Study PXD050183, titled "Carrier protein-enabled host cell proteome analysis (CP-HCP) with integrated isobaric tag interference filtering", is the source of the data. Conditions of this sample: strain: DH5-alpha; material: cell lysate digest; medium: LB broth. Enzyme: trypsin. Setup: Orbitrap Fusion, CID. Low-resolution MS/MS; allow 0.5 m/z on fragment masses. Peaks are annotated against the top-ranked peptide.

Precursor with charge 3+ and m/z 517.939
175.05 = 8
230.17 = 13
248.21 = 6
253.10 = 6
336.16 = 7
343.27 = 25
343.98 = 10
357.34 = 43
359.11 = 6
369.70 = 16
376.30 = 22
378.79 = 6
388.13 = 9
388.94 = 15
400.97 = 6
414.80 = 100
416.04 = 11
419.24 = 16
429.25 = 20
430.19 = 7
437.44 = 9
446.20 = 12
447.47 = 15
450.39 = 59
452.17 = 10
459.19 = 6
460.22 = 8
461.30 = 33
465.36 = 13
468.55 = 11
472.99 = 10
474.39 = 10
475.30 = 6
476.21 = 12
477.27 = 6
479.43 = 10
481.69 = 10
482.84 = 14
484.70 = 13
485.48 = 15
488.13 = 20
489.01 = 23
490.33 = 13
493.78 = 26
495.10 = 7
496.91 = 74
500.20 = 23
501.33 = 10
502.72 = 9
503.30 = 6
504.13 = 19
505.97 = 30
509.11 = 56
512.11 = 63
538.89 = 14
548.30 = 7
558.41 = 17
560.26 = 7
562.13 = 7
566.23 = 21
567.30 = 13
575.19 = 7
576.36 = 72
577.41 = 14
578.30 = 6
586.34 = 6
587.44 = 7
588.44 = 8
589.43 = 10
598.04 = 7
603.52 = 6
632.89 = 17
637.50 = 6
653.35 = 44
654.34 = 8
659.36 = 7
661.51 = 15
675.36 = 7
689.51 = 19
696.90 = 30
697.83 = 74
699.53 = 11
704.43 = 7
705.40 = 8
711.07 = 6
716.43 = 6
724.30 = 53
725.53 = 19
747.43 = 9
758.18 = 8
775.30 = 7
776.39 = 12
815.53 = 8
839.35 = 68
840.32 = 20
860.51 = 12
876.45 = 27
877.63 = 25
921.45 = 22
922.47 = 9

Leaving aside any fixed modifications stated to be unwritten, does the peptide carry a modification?
Yes, the peptide carries a TMT 6/10/11-plex tag on the N-terminus.

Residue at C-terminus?
That is arginine (R).

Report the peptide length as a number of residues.
The peptide is 11 residues long.

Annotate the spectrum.
175.05 y1
419.24 y3
566.23 y4
653.35 y5
724.30 y6
839.35 y7
562.13 y9++
429.25 b2
576.36 b3
357.34 b4++
414.80 b5++
450.39 b6++
493.78 b7++
632.89 b9++
689.51 b10++
512.11 p-H2O+++
430.19 b2 isotope
577.41 b3 isotope
654.34 y5 isotope
840.32 y7 isotope

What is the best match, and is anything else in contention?
1) [+229.1629]-QAFHDASFMLR, probability 99%

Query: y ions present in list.
y1, y3, y4, y5, y6, y7 and y9.

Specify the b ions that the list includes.
b2, b3, b4, b5, b6, b7, b9 and b10.